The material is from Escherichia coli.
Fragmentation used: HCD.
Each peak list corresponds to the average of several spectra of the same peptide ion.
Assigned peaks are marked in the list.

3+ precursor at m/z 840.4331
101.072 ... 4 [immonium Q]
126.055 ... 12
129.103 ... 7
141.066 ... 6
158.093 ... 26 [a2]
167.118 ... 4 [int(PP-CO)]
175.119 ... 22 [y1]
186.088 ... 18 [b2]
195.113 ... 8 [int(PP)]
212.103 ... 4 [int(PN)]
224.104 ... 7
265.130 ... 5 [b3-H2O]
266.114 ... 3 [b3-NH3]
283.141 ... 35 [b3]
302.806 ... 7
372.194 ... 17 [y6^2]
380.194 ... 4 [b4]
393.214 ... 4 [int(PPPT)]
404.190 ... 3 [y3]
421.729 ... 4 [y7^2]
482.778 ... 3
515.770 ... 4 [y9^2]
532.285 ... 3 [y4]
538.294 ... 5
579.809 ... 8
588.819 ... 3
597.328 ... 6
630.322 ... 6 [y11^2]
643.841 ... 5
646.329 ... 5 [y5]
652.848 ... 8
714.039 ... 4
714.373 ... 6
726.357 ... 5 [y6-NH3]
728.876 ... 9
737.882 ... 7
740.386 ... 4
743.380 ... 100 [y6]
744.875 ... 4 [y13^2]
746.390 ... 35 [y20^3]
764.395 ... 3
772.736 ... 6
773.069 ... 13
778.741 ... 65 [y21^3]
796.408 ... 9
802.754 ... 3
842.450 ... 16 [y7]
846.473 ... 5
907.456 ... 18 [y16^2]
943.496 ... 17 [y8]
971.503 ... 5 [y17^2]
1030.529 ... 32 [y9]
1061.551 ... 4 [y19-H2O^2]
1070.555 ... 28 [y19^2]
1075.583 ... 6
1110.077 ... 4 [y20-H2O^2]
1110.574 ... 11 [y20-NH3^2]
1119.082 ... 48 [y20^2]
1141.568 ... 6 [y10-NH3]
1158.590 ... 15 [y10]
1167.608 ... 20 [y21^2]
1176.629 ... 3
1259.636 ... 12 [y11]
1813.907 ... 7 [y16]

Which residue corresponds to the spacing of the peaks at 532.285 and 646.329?
Subtraction gives 114.044, which matches the residue mass of asparagine (N) (114.043).

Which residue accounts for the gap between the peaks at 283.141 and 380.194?
For a gap of 97.053, the match is proline (P), with residue mass 97.053.

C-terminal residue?
R = arginine.

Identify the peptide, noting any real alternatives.
NAPPPTKPVETQTQSTVPNKNDR
Certainty: very high
Other candidates: none close